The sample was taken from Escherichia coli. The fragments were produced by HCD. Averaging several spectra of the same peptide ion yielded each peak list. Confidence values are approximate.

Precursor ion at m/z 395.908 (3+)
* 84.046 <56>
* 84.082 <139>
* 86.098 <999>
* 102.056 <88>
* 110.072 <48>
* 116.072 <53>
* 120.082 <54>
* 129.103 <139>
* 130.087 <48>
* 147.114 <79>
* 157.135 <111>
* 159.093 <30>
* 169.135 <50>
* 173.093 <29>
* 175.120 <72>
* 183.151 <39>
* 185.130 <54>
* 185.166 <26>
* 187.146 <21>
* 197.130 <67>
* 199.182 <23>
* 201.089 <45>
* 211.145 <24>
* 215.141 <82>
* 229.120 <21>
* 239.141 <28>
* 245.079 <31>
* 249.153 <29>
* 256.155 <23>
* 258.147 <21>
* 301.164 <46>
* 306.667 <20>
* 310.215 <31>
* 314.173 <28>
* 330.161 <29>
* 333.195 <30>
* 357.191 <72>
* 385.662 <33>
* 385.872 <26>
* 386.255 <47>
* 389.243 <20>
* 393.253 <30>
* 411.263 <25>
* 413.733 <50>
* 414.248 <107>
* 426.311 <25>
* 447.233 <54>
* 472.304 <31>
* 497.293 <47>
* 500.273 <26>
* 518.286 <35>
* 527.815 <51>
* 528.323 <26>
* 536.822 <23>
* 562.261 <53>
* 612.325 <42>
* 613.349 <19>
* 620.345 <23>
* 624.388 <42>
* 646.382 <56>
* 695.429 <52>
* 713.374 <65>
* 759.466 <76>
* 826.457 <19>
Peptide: IEAILKELEK (99%)
Monoisotopic mass: 1184.7016 Da; Stretches of unproven order: L8-E9
Fragment annotation: 86.098 imm(L/I) | 129.103 y1-H2O | 84.082 imm(K-NH3) | 157.135 internal AI-CO | 102.056 imm(E) | 215.141 a2 | 147.114 y1 | 759.466 y6 | 646.382 y5 | 84.046 imm(E-H2O) | 185.130 internal AI | 527.815 y9-H2O²⁺ | 130.087 y1-NH3 | 201.089 internal EA | 518.286 y4 | 472.304 y8²⁺ | 173.093 internal EA-CO | 314.173 b3 | 500.273 y4-H2O | 528.323 y9-H2O²⁺ M+1 | 426.311 internal AILK | 536.822 y9²⁺ | 258.147 y2-H2O | 389.243 y3